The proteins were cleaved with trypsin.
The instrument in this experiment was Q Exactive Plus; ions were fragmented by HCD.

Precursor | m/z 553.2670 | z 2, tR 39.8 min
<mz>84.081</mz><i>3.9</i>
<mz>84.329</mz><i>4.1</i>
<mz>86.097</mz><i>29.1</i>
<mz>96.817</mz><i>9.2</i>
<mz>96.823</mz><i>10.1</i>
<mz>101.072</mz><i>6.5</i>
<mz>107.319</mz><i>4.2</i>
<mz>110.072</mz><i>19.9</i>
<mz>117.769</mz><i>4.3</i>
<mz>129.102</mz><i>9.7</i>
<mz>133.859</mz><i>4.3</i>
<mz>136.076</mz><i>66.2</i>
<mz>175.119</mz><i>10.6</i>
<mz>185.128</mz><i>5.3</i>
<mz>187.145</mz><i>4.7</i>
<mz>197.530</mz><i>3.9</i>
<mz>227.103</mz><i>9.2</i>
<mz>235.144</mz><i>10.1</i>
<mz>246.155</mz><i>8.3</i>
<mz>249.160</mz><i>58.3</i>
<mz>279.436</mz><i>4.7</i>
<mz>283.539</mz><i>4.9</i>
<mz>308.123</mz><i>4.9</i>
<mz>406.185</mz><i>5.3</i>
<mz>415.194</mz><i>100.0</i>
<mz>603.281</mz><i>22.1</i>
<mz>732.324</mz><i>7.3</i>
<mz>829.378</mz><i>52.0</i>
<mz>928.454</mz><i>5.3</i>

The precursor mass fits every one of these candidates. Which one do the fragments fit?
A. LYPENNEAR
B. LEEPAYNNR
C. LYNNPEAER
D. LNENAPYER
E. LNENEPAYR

A fits best.

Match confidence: almost certain, 99%
Matched peaks: [(415.194, "y7^2+"), (136.076, "imm Y"), (249.160, "a2"), (829.378, "y7"), (86.097, "imm L/I"), (603.281, "y5"), (175.119, "y1"), (227.103, "int. PE"), (246.155, "y2"), (732.324, "y6"), (406.185, "y7-18^2+")]